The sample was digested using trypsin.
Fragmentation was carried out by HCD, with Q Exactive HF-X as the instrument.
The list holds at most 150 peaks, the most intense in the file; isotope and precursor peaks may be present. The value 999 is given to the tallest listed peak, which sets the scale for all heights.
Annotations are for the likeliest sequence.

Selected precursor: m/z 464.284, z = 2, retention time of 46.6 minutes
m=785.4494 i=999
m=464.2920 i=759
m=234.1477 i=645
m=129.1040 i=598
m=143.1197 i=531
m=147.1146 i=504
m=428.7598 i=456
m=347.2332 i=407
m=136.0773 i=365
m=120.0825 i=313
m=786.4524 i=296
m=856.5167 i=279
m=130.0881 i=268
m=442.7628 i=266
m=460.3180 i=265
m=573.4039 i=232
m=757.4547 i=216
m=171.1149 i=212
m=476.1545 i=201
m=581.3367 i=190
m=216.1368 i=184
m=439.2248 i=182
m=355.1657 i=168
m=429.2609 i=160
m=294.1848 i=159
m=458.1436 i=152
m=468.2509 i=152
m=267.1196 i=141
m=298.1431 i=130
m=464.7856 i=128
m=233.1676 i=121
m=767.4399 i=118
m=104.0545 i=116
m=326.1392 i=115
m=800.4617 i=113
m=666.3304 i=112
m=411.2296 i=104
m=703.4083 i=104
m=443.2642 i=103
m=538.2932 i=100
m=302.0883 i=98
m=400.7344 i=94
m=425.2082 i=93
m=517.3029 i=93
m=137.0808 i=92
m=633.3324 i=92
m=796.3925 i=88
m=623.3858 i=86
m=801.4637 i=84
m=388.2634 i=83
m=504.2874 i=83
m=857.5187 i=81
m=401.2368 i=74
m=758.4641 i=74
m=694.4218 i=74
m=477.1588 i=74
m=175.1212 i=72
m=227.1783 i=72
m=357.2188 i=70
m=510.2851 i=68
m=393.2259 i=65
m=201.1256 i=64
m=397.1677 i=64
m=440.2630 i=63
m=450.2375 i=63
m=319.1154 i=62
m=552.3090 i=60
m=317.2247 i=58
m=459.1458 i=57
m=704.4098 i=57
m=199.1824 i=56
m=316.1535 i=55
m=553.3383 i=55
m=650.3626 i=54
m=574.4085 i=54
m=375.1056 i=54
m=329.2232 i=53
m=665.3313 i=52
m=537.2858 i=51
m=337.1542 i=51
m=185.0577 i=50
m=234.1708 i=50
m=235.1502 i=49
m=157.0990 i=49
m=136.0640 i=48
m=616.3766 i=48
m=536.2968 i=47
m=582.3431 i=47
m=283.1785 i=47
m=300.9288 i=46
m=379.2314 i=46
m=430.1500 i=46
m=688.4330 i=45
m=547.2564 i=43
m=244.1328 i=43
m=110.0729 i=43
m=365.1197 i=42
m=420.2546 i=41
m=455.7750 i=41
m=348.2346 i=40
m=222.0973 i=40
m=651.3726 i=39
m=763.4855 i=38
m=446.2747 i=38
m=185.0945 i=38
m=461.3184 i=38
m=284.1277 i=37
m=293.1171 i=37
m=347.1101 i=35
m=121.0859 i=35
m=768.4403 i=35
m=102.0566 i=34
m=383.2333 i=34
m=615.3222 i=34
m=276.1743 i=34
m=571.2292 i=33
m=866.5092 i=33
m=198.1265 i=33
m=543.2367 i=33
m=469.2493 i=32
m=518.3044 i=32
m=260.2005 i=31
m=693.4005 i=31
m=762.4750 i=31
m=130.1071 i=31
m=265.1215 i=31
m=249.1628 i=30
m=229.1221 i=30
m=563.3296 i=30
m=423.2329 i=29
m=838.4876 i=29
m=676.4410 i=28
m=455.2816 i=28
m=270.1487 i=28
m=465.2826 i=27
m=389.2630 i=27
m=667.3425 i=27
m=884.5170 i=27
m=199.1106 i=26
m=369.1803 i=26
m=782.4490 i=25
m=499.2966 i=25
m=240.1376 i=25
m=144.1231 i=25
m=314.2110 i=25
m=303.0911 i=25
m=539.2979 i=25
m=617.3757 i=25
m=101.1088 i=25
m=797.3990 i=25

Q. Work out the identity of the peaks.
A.
y1+	147.11
y2+	234.15
y3+	347.23
y4+	460.32
y5+	573.40
y6+	688.43
y7+	757.45
y7++	379.23
y8+	856.52
b2+	171.11
b3+	240.14
b4+	355.17
b5+	468.25
b6+	581.34
b7+	694.42
y1-H2O+	129.10
y1-NH3+	130.09
y2-H2O+	216.14
y3-H2O+	329.22
y8-NH3++	420.25
b4-H2O+	337.15
b5-H2O+	450.24
b6-H2O+	563.33
a2+	143.12
a6+	553.34
precursor-H2O++	455.28
precursor-NH3++	455.78
VS(-18.01)D internal	284.13
S(-18.01)DL internal	298.14
LLS internal	314.21
S(-18.01)DLL internal	411.23
imm. K	101.11
y1-H2O+ isotope	130.11
a2+ isotope	144.12
y2+ isotope	235.15
y3+ isotope	348.23
y4+ isotope	461.32
y5+ isotope	574.41
b6+ isotope	582.34
y7+ isotope	758.46
y8+ isotope	857.52

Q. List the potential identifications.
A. AVS(-18.01)DLLLSK [0.85]

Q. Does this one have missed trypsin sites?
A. The peptide contains none.